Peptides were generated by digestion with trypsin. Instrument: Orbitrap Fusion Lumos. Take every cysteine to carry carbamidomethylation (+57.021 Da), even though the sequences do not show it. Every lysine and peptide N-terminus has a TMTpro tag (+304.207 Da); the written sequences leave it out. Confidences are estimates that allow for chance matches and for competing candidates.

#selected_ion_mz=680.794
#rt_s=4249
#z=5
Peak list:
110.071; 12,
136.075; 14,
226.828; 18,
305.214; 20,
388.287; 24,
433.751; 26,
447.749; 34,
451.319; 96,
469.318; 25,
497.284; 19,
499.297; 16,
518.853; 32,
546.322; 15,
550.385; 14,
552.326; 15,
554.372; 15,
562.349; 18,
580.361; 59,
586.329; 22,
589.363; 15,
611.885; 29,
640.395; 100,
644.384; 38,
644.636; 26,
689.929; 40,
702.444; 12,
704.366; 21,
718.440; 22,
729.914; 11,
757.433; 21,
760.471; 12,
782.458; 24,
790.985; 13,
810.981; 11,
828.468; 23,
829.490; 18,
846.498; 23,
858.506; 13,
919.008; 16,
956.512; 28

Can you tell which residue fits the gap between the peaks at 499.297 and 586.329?
Subtraction gives 87.032, which matches the residue mass of serine (S) (87.032).

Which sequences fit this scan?
KTVVADGVGQGYKEVQEISPNLR
ID confidence: high

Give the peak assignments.
ion	m/z
imm. Y	136.075
tag ion	305.214
b3(2+)	469.318
y4	499.297
b4(2+)	518.853
b5(2+)	554.372
internal KE	562.349
y5	586.329
b6(2+)	611.885
b7(2+)	640.395
b8(2+)	689.929
b9(2+)	718.440
b11(2+)	810.981
y13(2+)	919.008
y8	956.512

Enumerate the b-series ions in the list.
b3, b4, b5, b6, b7, b8, b9 and b11.

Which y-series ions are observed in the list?
y4, y5, y8 and y13.